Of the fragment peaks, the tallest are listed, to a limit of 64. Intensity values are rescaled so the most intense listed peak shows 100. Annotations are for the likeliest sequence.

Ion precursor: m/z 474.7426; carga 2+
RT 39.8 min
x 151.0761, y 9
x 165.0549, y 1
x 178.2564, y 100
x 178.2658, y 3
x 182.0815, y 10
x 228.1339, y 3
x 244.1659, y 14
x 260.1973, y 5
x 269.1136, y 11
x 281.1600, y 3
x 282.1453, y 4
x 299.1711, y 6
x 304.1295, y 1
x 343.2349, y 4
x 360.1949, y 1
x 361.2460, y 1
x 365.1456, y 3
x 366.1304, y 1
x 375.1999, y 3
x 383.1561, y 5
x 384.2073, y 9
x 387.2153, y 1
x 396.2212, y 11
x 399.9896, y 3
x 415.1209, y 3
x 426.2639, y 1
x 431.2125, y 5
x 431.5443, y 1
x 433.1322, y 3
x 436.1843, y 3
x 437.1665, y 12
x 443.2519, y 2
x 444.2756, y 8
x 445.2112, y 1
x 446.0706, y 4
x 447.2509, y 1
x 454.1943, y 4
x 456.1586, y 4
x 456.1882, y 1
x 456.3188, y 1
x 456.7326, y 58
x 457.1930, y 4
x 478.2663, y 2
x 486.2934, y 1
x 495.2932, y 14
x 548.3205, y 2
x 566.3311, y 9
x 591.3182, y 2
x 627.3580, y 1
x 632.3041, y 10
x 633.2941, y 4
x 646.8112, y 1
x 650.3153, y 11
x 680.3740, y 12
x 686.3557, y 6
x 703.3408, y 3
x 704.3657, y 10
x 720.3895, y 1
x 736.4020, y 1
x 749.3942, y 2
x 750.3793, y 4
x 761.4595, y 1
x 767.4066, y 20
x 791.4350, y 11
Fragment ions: 182.0815 (y1), 228.1339 (b2), 269.1136 (y2), 281.1600 (b3-H2O), 282.1453 (b3-NH3), 299.1711 (b3), 365.1456 (y3-H2O), 366.1304 (y3-NH3), 383.1561 (y3), 396.2212 (b4), 436.1843 (y4-H2O), 437.1665 (y4-NH3), 454.1943 (y4), 478.2663 (b5-NH3), 495.2932 (b5), 548.3205 (b6-H2O), 566.3311 (b6), 632.3041 (y6-H2O), 633.2941 (y6-NH3), 650.3153 (y6), 680.3740 (b7), 703.3408 (y7-H2O), 749.3942 (b8-H2O), 750.3793 (b8-NH3), 767.4066 (b8)
Candidate sequences: {"QVAPVANSY": "99%"}
Calculated mass: 947.4712 Da; Bond coverage: 7 of 8; Species: Homo sapiens; Observed mass: 947.471 Da

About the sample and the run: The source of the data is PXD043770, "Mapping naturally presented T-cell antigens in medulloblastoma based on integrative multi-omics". The sample was prepared from Homo sapiens. Sample details: material: brain tumor tissue; clinical group: medulloblastoma; extract: HLA class I immunoprecipitation (W6/32). The peptides were measured without protease digestion. The instrument in this experiment was Orbitrap Fusion Lumos; ions were fragmented by CID.